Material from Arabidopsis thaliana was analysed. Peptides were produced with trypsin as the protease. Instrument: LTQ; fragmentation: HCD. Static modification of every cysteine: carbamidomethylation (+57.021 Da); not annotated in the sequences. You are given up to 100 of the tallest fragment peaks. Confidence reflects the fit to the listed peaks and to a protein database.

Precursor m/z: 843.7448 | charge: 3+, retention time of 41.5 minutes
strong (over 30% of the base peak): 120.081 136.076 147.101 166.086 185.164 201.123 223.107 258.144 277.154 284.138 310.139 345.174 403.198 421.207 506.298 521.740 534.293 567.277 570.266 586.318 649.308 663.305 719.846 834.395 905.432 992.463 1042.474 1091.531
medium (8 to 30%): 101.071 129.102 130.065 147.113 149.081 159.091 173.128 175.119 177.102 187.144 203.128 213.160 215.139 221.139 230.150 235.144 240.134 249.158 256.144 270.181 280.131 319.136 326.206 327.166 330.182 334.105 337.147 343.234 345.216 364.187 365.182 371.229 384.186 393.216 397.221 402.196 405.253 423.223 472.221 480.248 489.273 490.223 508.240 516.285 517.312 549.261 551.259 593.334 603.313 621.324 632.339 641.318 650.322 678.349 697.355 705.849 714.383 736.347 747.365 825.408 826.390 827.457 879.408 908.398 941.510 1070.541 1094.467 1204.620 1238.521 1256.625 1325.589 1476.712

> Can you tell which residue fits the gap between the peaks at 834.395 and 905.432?
A residue mass of 71.037, that of alanine (A), matches the observed gap of 71.037.

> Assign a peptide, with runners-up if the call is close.
  TVQFHHEYPWIVSASDDQTIR, 99%

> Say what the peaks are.
mz,ion
175.119,y_1
517.312,y_4
632.339,y_5
747.365,y_6
834.395,y_7
905.432,y_8
992.463,y_9
1091.531,y_10
1204.620,y_11
201.123,b_2
879.408,b_7
1042.474,b_8
521.740,b_8(2+)
570.266,b_9(2+)
663.305,b_10(2+)
719.846,b_11(2+)
365.182,y_6-H2O(2+)
173.128,a_2
240.134,internal VSA-H2O
258.144,internal VSA
345.174,internal VSAS
371.229,internal IVSA
397.221,internal PWI
101.071,immonium Q
120.081,immonium F
136.076,immonium Y
159.091,immonium W

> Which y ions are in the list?
y1, y4, y5, y6, y7, y8, y9, y10 and y11.

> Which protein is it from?
Coatomer subunit alpha-1 (At1g62020, Q94A40), residues 98 to 118 (other genes whose proteins hold it: 3).

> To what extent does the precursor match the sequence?
The theoretical m/z is 843.7434, which gives an error of +1.6 ppm.

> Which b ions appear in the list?
b2, b7, b8, b9, b10 and b11.